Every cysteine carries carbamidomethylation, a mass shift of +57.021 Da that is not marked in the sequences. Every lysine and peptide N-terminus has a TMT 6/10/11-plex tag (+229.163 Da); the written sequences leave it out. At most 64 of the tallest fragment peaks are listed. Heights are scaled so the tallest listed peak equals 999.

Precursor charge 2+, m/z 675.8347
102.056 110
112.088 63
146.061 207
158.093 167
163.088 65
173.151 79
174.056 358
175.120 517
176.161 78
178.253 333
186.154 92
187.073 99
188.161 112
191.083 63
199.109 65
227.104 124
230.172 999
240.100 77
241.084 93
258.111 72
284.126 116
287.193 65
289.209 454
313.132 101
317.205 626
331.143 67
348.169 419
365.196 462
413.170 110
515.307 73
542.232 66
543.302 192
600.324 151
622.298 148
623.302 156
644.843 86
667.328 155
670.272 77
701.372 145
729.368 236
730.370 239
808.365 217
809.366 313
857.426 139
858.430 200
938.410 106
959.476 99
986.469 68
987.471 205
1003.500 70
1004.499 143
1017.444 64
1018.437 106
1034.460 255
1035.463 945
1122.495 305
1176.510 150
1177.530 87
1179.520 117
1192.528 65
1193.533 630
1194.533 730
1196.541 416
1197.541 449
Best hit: SPEGEQEW(+3.99)R (confidence 0.90)
Elemental formula: C54[13C]4H88N15[15N]O21
Error: +9.9 ppm
Cleavages seen: 7 of 8
Source protein: Probable septum site-determining protein MinC (minC, B8FUT2)
Protein positions: 191-199
Species: Desulfitobacterium hafniense
Precursor neutral mass: 1349.655 Da
Stretches of unproven order: P2-E3
Annotation: 230.172 cleaved tag | 317.205 b1 | 175.120 y1 | 365.196 y2 | 289.209 a1 | 348.169 y2-17 | 1034.460 y8 | 729.368 b5 | 808.365 y6 | 543.302 b3 | 158.093 y1-17 | 600.324 b4 | 622.298 y4 | 701.372 a5 | 857.426 b6 | 284.126 internal PEG | 413.170 internal PEGE | 102.056 imm. E | 670.272 internal PEGEQE | 515.307 a3 | 986.469 b7 | 1017.444 y8-17 | 112.088 imm. R-17

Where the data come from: The sample material stems from Desulfitobacterium hafniense DCB-2. The digesting enzyme was trypsin. Data were collected with HCD fragmentation on Orbitrap Fusion Lumos.